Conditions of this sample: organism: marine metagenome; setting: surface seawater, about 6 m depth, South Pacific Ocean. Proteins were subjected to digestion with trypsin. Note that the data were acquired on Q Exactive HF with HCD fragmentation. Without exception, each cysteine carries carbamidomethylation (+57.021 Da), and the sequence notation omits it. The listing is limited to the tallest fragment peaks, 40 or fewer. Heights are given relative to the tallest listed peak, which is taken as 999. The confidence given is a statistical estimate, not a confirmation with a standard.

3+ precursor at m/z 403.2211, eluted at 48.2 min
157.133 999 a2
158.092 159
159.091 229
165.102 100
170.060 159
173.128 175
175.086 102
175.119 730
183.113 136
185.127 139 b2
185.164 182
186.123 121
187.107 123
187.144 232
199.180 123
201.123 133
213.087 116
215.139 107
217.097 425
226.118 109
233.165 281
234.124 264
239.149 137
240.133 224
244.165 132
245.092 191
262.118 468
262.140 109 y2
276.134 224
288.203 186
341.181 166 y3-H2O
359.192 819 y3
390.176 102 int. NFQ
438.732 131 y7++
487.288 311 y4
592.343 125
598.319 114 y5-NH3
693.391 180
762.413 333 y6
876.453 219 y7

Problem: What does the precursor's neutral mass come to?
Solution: M = (m/z − 1.00728) × 3 = 1206.641 Da.

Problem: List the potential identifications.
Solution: ALFNFQKPDK
Conf.: secure
Other possibilities: n/a

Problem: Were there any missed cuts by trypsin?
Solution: Missed sites: 0.

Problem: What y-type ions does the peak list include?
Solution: y2, y3, y4, y6 and y7.

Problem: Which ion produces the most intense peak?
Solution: m/z 157.133 is due to a2, that is, the first 2 residues (AL), charge 1+, minus CO.